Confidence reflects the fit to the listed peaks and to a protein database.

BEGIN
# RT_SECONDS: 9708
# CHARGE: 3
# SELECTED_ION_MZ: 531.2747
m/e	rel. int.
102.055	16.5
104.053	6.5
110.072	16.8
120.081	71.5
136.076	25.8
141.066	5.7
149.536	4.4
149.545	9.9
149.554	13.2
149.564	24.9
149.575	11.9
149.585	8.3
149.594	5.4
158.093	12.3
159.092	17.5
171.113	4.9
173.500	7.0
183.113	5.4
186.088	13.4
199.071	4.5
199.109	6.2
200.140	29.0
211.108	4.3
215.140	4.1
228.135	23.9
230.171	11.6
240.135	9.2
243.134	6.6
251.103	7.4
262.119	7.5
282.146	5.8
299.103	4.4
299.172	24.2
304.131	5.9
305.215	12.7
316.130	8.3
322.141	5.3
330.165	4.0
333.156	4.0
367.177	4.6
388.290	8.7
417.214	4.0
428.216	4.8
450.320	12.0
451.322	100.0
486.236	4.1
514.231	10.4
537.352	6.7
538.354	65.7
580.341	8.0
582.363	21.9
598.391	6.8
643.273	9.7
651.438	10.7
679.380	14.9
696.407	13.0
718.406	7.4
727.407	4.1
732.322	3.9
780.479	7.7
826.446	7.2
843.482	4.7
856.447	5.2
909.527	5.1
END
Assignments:
451.322,y1
582.363,y2
696.407,y3
843.482,y4
186.088,b2
299.172,b3
428.216,b4
679.380,y3-NH3
826.446,y4-NH3
282.146,b3-NH3
732.322,b7-NH3
158.093,a2
215.140,internal LE-CO
243.134,internal LE
251.103,internal SY
262.119,internal FN
304.131,internal SYA-H2O
322.141,internal SYA
330.165,internal LES
333.156,internal AFN
102.055,imm E
104.053,imm M
120.081,imm F
136.076,imm Y
305.215,whole tag
Candidates: {"NALESYAFNMK(tmtpro)": "99%"}
Elemental formula: C65[13C]7H111N15[15N]2O21S; Matched intensity: 49%; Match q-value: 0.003; Measured neutral mass: 1590.802 Da; Order not fixed by the main ion series: N1-A2, S5-A7

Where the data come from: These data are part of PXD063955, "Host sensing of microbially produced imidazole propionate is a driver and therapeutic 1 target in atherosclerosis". The sample was taken from Mus musculus. Peptides were produced with trypsin as the protease. Peptides were fragmented with HCD and the spectra were recorded on Orbitrap Fusion.